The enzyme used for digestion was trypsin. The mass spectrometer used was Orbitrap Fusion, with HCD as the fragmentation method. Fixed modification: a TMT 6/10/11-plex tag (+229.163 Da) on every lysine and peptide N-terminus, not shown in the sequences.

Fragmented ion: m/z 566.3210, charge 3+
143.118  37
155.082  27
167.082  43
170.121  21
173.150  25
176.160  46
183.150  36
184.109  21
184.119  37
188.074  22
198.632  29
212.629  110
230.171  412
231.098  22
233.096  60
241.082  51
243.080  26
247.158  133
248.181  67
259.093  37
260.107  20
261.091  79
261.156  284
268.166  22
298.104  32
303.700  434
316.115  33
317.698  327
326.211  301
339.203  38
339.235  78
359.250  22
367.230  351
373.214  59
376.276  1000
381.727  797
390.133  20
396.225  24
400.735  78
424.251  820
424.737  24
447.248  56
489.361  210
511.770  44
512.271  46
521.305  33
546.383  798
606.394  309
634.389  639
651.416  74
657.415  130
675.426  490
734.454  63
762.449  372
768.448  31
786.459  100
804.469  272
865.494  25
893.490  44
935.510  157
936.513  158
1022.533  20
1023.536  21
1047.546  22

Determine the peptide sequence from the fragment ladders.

Precursor m/z = 566.3210, charge = 3+, neutral mass = 1695.941 Da.

The y-ion series, read from the C-terminus, with a start of 19.018 (water plus a proton):
y1 376.276: +357.258 = K(+229.16)
y2 489.361: +113.085 = L/I
y3 546.383: +57.022 = G
y4 675.426: +129.043 = E
y5 804.469: +129.043 = E
y6 935.510: +131.041 = M
Interval from the last y ion to the full peptide (MH+): 761.44 = a stretch of undetermined residues

b series, N-terminal end first, starting from the mass of a proton (1.007):
b1 367.230: +366.223 = H with the terminal +229.16
b2 424.251: +57.021 = G
b3 521.305: +97.054 = P
b4 634.389: +113.084 = L/I
b5 762.449: +128.060 = Q
b6 893.490: +131.041 = M
b7 1022.533: +129.043 = E

The peptide assignment is HGPLQMEEGIK, for which the calculated mass is 1695.938 Da. The masses do not tell L from I, so that choice is not read from the ladders.

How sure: 0.99
Fragment matches: GP internal 155.082, b1^2+ 184.119, b2^2+ 212.629, cleaved tag 230.171, EE-28 internal 231.098, ME-28 internal 233.096, EE-18 internal 241.082, ME-18 internal 243.080, EE internal 259.093, QM internal 260.107, ME internal 261.091, b3^2+ 261.156, GPL internal 268.166, EEG-18 internal 298.104, EEG internal 316.115, b4^2+ 317.698, PLQ internal 339.203, a1 339.235, y1-17 359.250, b1 367.230, b5-17^2+ 373.214, y1 376.276, b5^2+ 381.727, MEE internal 390.133, GPLQ internal 396.225, b2 424.251, b6^2+ 447.248, y2 489.361, b7^2+ 511.770, b7^2+ M+1 512.271, b3 521.305, y3 546.383, a4 606.394, b4 634.389, y4-18 657.415, y4 675.426, a5 734.454, b5 762.449, y5-18 786.459, y5 804.469, a6 865.494, b6 893.490, y6 935.510, y6 M+1 936.513, b7 1022.533, b7 M+1 1023.536